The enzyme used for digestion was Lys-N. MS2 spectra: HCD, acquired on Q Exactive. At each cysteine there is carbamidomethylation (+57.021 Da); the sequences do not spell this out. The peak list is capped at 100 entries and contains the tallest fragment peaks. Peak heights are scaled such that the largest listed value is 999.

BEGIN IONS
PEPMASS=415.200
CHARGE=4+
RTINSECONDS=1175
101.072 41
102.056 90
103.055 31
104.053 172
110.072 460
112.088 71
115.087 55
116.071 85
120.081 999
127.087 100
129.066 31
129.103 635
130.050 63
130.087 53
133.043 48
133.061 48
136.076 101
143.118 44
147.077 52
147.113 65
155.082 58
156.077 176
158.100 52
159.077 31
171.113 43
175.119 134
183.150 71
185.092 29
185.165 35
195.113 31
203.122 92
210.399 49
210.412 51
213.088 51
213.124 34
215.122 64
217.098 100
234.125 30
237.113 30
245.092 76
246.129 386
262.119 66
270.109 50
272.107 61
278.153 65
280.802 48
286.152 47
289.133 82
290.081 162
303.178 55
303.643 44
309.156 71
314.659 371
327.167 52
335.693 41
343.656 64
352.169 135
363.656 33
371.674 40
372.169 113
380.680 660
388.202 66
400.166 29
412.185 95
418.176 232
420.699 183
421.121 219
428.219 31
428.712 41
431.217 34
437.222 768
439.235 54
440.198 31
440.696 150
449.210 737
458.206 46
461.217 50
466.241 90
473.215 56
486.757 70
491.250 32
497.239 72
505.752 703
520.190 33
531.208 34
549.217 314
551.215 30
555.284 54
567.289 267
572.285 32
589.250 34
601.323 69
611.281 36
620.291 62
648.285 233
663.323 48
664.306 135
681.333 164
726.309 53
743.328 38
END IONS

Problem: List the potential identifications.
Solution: KCEMVLGPDCRRH
Confidence: very strong, 99%
Other candidates: -

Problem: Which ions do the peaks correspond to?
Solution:
* 102.056 = immonium E
* 104.053 = immonium M
* 110.072 = immonium H
* 112.088 = immonium R-17
* 133.043 = immonium C(cam)
* 156.077 = y1
* 270.109 = GPD internal
* 272.107 = b2-17
* 280.802 = y6(3+)
* 289.133 = b2
* 314.659 = y4(2+)
* 363.656 = y5-17(2+)
* 372.169 = y5(2+)
* 400.166 = b3-18
* 412.185 = y6-17(2+)
* 418.176 = b3
* 420.699 = y6(2+)
* 421.121 = CEM internal
* 440.696 = y7-17(2+)
* 449.210 = y7(2+)
* 497.239 = y8-17(2+)
* 505.752 = y8(2+)
* 520.190 = CEMV internal
* 531.208 = b4-18
* 549.217 = b4
* 555.284 = y9(2+)
* 611.281 = y4-17
* 620.291 = a5
* 648.285 = b5
* 726.309 = y5-17

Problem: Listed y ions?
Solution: y1, y4, y5, y6, y7, y8 and y9.

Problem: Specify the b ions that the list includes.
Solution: b2, b3, b4 and b5.

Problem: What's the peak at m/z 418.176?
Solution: m/z 418.176 is due to b3, that is, the first 3 residues (KCE), charge 1+.

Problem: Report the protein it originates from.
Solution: Uncharacterized protein (BOX15_Mlig033824g1, A0A267DV21), residues 238 to 250; number of other genes with the same peptide: 4.